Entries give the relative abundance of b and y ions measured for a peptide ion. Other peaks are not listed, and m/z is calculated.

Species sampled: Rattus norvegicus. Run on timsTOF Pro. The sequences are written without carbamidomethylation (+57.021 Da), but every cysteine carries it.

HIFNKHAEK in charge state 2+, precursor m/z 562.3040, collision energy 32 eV
276.16 34 y2
484.25 32 y4
640.36 32 b5
726.39 20 y6
777.42 24 b6
848.45 26 b7
873.46 100 y7
977.50 33 b8
986.54 19 y8

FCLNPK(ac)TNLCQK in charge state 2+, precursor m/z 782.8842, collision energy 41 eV
275.17 37 y2
308.11 59 b2
421.19 44 b3
435.20 28 y3
535.23 66 b4
548.29 13 y4
632.29 18 b5
662.33 44 y5
763.38 25 y6
802.39 4 b6
903.44 4 b7
933.48 21 y7
1017.48 7 b8
1030.54 100 y8
1130.57 18 b9
1144.58 47 y9
1257.66 20 y10
1290.60 19 b10

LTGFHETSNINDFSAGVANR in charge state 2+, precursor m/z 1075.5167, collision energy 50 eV
516.29 90 y5
556.29 90 b5
587.33 63 y6
674.36 100 y7
685.33 61 b6
821.43 34 y8
873.41 67 b8
987.45 93 b9
1050.50 16 y10
1163.58 26 y11

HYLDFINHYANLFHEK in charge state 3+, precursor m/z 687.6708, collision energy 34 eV
276.16 38 y2
301.13 36 b2
395.20 45 b6^2
413.21 53 y3
414.21 55 b3
429.73 63 y7^2
452.22 33 b7^2
520.75 65 b8^2
529.24 81 b4
560.28 47 y4
579.79 6 y9^2
602.28 98 b9^2
636.81 64 y10^2
637.80 60 b10^2
673.37 30 y5
676.31 39 b5
693.35 45 y11^2
694.82 53 b11^2
751.36 46 b12^2
766.89 39 y12^2
787.41 58 y6
789.39 35 b6
824.40 63 y13^2
824.90 82 b13^2
858.45 40 y7
880.94 48 y14^2
893.43 20 b14^2
903.44 100 b7
962.47 58 y15^2
1021.51 36 y8
1040.49 31 b8
1158.57 24 y9
1203.56 46 b9
1272.61 34 y10
1274.60 45 b10

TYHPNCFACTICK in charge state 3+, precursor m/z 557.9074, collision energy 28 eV
307.14 49 b5^2
307.14 62 y2
387.16 84 b6^2
402.18 51 b3
420.23 47 y3
450.21 42 y7^2
521.28 25 y4
613.27 39 b5
635.77 48 y10^2
681.31 41 y5
683.29 35 b11^2
752.34 100 y6
773.30 21 b6
899.41 34 y7
920.37 16 b7
991.41 22 b8
1151.44 31 b9

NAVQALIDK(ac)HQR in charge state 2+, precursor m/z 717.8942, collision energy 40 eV
285.16 54 b3
303.18 41 y2
413.21 31 b4
440.24 5 y3
484.25 30 b5
597.34 44 b6
610.34 40 y4
710.42 33 b7
725.37 83 y5
838.45 90 y6
951.54 100 y7
995.55 19 b9
1022.57 46 y8
1150.63 43 y9
1249.70 44 y10

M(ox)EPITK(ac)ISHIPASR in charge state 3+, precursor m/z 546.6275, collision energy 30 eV
272.17 38 y5^2
277.09 85 b2
430.24 76 y4
487.22 27 b4
543.32 54 y5
576.33 23 y10^2
632.87 37 y11^2
680.38 67 y6
681.40 100 y12^2
745.92 47 y13^2
767.42 31 y7
880.50 44 y8
1050.61 40 y9
1151.65 15 y10

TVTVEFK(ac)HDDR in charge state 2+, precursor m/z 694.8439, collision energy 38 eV
290.15 66 y2
302.17 100 b3
405.17 93 y3
530.28 99 b5
542.23 52 y4
712.34 47 y5
847.46 46 b7
859.41 40 y6
988.45 81 y7
1087.52 8 y8
1099.54 19 b9
1188.56 41 y9

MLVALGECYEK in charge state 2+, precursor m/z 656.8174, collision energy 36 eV
245.13 72 b2
415.24 18 b4
439.22 46 y3
599.25 94 y4
728.29 43 y5
785.31 77 y6
898.40 45 y7
969.43 100 y8
1037.48 34 b9
1068.50 76 y9

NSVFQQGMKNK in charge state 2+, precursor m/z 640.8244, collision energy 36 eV
261.16 60 y2
389.25 68 y3
448.22 59 b4
520.29 79 y4
577.31 42 y5
705.37 45 y6
761.36 18 b7
833.43 100 y7
980.50 88 y8
1079.57 35 y9

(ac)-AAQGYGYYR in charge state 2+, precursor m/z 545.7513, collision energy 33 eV
185.09 40 b2
501.25 96 y3
558.27 87 y4
721.33 57 y5
778.35 100 y6
906.41 44 y7
977.45 31 y8

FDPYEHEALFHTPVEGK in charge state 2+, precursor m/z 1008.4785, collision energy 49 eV
333.18 42 y3
529.30 100 y5
630.35 59 y6
652.26 46 b5
767.40 75 y7
789.32 11 b6
914.47 57 y8
918.36 52 b7
989.40 81 b8
1098.59 30 y10
1102.48 23 b9
1227.64 46 y11
1249.55 39 b10
1364.70 29 y12
1386.61 35 b11
1487.66 28 b12
1493.74 45 y13